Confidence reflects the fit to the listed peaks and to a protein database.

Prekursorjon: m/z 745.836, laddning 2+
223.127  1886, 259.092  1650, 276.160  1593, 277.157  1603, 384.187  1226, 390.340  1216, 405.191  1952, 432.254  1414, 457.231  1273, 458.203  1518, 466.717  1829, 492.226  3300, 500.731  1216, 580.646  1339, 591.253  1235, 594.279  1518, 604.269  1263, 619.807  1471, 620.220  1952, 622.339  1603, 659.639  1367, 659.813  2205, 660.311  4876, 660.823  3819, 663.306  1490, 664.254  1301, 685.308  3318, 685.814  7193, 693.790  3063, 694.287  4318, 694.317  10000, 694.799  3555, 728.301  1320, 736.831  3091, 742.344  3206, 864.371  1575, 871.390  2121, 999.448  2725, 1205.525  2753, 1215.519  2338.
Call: [Carbamidomethyl]-DLQGRDEQSEEK (0.75); else D[Carbamidomethyl]LQGRDEQSEEK (0.15)
Too few site-determining ions to place the modification firmly.
Source protein: Myosin-9 (MYH9, P35579)
Organism: Homo sapiens
Observed mass: 1489.657 Da
Labelled peaks (top candidate): 276.160 is y2, 405.191 is y3, 492.226 is y4, 864.371 is y7, 1205.525 is y10, 659.813 is y11(2+), 742.344 is b6, 871.390 is b7, 999.448 is b8, 1215.519 is b10, 594.279 is y10-H2O(2+), 736.831 is p-H2O(2+)

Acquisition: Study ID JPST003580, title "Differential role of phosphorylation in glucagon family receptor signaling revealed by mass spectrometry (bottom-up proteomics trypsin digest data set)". The biological material was derived from Homo sapiens. Conditions of this sample: strain: FreeStyle 293-F; material: cells; treatment: vehicle (DMSO); time: 10 min. Enzyme: trypsin.